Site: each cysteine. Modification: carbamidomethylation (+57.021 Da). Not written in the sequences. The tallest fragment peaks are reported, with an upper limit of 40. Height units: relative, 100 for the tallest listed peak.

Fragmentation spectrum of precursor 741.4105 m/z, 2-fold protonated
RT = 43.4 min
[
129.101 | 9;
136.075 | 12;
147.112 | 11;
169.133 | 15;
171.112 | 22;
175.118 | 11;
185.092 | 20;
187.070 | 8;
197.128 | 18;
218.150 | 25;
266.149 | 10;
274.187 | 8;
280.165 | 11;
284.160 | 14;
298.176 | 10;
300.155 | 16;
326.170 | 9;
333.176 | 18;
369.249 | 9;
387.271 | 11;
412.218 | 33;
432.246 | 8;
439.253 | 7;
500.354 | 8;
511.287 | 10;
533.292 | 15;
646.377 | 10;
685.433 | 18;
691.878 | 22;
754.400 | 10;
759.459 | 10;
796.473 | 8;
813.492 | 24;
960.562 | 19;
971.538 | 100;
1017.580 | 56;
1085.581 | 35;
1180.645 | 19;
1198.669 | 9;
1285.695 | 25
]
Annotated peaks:
  129.101 y1-H2O
  147.112 y1
  169.133 a2
  185.092 int. PS
  187.070 int. DA
  197.128 b2
  218.150 y2
  266.149 b3-H2O
  280.165 int. PSL-H2O
  284.160 b3
  298.176 int. PSL
  326.170 int. PDL
  333.176 y3
  412.218 int. PSLN
  432.246 y4
  439.253 int. PDLL
  511.287 b5
  533.292 y5
  646.377 y6
  691.878 y13++
  759.459 y7
  971.538 y9
  1085.581 y10
  1180.645 y11-H2O
  1198.669 y11
  1285.695 y12
Suggested sequence: VPSLNPDLLTVDAK
ID confidence: 99%
Modifications: none
Theoretical neutral mass: 1480.8137 Da
Bonds covered: 12 of 13
Species: Flavobacterium johnsoniae
Neutral mass: 1480.806 Da
Residues whose order the peaks leave open: P6-D7
Probable co-eluting peptide: LGEYGFQNALIVR (2+, m/z 740.40): b2 171.112, y1 175.118, y2 274.187, b3 300.155, y3 387.271, y4 500.354, y6 685.433, y7 813.492, y8 960.562, y9 1017.580

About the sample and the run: The biological source of the sample is Flavobacterium johnsoniae UW101. The sample: strain: UW101; extract: SDS-PAGE gel bands, trypsin digest. Protease: trypsin. Instrument used: Orbitrap Fusion Lumos.